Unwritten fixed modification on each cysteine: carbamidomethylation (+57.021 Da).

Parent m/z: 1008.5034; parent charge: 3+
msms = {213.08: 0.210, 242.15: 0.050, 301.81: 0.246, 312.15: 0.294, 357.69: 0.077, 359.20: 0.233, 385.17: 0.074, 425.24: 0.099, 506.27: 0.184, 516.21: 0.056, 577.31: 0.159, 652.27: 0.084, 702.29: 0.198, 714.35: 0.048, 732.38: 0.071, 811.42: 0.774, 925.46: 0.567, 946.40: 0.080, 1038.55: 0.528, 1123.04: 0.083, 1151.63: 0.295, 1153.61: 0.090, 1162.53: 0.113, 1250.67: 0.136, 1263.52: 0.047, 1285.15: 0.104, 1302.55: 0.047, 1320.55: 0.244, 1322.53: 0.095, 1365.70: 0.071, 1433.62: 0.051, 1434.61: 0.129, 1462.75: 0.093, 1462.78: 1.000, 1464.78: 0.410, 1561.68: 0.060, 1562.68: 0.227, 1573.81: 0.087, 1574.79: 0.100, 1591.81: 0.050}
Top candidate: WPATDMPFSETGIQPDVIINPHAFPSR (90%)
Elemental formula: C138H203N35O40S
Precursor error: +7.8 ppm
Intensity explained: 70%
Bond coverage: 15 of 26
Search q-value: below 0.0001
Source protein: DNA-directed RNA polymerase subunit beta (SMACR_04919, A0A8S8ZQE4)
Species: Sordaria macrospora
Measured neutral mass: 3022.488 Da
Fragment annotation:
359.20 → y3
506.27 → y4
577.31 → y5
714.35 → y6
357.69 → y6++
811.42 → y7
925.46 → y8
1038.55 → y9
1151.63 → y10
1365.70 → y12
1462.78 → y13
702.29 → b6
946.40 → b8
1263.52 → b11
1320.55 → b12
1433.62 → b13
1561.68 → b14
1573.81 → y14-NH3
1302.55 → b12-H2O
242.15 → int. IQ
312.15 → int. PDV
385.17 → int. PATD
425.24 → int. PDVI
516.21 → int. PATDM

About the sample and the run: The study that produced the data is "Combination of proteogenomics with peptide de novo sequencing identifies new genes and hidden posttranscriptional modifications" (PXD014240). The sample derives from Sordaria macrospora. Sample conditions: strain: R19027 (wild type); genotype: wild type; genome: PRJNA391581; material: mycelium; time: 7 days; medium: BMM liquid medium; method: trypsin digestion, pH 8. Protease used: trypsin.